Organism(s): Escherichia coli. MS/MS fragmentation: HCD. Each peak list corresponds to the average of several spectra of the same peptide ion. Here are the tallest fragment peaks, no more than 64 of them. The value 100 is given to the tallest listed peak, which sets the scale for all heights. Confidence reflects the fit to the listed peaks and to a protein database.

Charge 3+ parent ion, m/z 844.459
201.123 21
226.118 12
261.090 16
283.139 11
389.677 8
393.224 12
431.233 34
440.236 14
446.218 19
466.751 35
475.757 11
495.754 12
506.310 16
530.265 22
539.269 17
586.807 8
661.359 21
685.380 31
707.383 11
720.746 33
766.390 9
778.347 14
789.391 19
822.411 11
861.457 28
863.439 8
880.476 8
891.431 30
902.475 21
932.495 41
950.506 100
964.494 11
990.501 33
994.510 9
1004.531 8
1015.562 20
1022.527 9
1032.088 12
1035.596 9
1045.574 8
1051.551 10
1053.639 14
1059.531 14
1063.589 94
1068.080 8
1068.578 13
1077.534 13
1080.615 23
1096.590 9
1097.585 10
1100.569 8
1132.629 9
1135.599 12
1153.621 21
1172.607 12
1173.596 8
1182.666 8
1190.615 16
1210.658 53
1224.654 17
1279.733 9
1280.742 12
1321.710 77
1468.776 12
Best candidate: AIAHLGGSATAIFPAGGATGEHLVSLL (secure)
Mods: none | Chemical formula: C114H183N31O34 | Calculated monoisotopic mass: 2530.3544 Da | Share of listed intensity explained: 57% | Stretches of unproven order: A1-H4, G6-S8, A9-T10, G17-G20, E21-H22, L23-V24, S25-L27
What each peak is:
201.123 21 int(SL)
226.118 12 int(PAG)
261.090 16 ?
283.139 11 int(PAGG)
389.677 8 ?
393.224 12 b4
431.233 34 b10-H2O++
440.236 14 b10++
446.218 19 ?
466.751 35 b11-H2O++
475.757 11 b11++
495.754 12 ?
506.310 16 b5
530.265 22 ?
539.269 17 ?
586.807 8 ?
661.359 21 y14++
685.380 31 ?
707.383 11 b8
720.746 33 ?
766.390 9 ?
778.347 14 ?
789.391 19 ?
822.411 11 ?
861.457 28 b20++
863.439 8 ?
880.476 8 ?
891.431 30 ?
902.475 21 ?
932.495 41 b11-H2O
950.506 100 b11
964.494 11 ?
990.501 33 ?
994.510 9 b22++
1004.531 8 y22-H2O++
1015.562 20 ?
1022.527 9 ?
1032.088 12 ?
1035.596 9 a12
1045.574 8 b12-H2O
1051.551 10 ?
1053.639 14 ?
1059.531 14 ?
1063.589 94 b12
1068.080 8 ?
1068.578 13 ?
1077.534 13 ?
1080.615 23 ?
1096.590 9 y11
1097.585 10 y11 13C
1100.569 8 b24++
1132.629 9 ?
1135.599 12 ?
1153.621 21 y12
1172.607 12 ?
1173.596 8 ?
1182.666 8 a13
1190.615 16 ?
1210.658 53 b13
1224.654 17 y13
1279.733 9 ?
1280.742 12 ?
1321.710 77 y14
1468.776 12 y15